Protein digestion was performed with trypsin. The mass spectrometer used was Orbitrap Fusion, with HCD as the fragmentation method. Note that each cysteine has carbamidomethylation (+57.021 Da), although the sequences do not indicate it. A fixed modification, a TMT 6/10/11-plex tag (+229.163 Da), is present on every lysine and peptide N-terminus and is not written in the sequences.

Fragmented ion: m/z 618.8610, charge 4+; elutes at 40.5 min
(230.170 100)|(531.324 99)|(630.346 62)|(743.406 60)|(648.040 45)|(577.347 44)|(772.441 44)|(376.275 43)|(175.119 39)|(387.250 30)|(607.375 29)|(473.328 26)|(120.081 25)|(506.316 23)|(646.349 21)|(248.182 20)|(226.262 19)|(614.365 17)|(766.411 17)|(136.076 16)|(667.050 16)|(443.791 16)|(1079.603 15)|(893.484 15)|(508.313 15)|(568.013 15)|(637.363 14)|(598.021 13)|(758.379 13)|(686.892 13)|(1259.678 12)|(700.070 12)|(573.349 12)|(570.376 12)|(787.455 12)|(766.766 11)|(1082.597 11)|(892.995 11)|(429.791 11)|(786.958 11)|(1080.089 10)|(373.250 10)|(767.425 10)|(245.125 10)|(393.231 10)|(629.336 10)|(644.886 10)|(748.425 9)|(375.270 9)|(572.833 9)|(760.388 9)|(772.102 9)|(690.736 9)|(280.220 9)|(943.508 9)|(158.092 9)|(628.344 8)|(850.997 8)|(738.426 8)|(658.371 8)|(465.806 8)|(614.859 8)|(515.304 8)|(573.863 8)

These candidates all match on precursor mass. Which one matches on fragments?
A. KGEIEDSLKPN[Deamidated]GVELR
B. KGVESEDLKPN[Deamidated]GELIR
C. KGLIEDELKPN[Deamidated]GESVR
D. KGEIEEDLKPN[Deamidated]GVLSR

D, namely KGEIEEDLKPN[Deamidated]GVLSR. The number of matched b and y ions is 7 for A, 4 for B, 4 for C and 18 for D.

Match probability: 0.99
Interpreted peaks:
175.119,y1
531.324,y5
646.349,y6
743.406,y7
607.375,y9++
943.508,y15++
629.336,y15+++
387.250,b3++
443.791,b4++
508.313,b5++
572.833,b6++
1259.678,b7
630.346,b7++
686.892,b8++
577.347,b9+++
648.040,b11+++
667.050,b12+++
700.070,b13+++
158.092,y1-NH3
245.125,y2-NH3
628.344,y6-H2O
614.365,p-H2O++++
230.170,cleaved tag